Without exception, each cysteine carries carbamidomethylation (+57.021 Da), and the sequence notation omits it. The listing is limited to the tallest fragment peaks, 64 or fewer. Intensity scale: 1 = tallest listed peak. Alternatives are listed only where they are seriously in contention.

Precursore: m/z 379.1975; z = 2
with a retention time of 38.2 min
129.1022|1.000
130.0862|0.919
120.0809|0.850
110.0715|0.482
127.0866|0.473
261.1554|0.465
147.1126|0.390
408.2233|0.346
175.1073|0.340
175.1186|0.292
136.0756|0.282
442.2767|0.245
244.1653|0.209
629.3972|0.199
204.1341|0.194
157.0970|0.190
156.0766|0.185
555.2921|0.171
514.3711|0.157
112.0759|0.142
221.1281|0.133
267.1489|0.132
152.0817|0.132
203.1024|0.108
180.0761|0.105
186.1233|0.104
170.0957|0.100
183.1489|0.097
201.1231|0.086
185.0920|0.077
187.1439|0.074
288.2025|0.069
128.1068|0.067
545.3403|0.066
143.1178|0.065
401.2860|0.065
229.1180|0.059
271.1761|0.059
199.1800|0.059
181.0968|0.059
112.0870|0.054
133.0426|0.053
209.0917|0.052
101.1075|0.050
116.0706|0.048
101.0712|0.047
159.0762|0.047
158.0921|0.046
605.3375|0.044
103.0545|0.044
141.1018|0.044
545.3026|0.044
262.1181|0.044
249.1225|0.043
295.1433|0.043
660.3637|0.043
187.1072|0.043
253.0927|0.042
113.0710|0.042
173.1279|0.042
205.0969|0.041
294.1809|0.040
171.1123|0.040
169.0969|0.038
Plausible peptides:
* TTFFGGK 98%
Molecular formula: C36H52N8O10
Monoisotopic mass: 756.3806 Da
Intensity explained: 49%
Species: Equus caballus
Measured neutral mass: 756.380 Da
Order not shown by the fragments: none
Ions assigned:
101.1075  Imm-K
120.0809  Imm-F
129.1022  y1-H2O
130.0862  y1-NH3
147.1126  y1
175.1073  a2
185.0920  b2-H2O
186.1233  y2-H2O
187.1072  y2-NH3
203.1024  b2
204.1341  y2
261.1554  y3
262.1181  internal-FGG
408.2233  y4
555.2921  y5

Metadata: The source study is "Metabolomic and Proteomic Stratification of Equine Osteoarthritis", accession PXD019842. The sample derives from Equus caballus. Sample details: material: synovial fluid; extract: ProteoMiner depleted. Peptides were produced with trypsin as the protease. Measured on Q Exactive.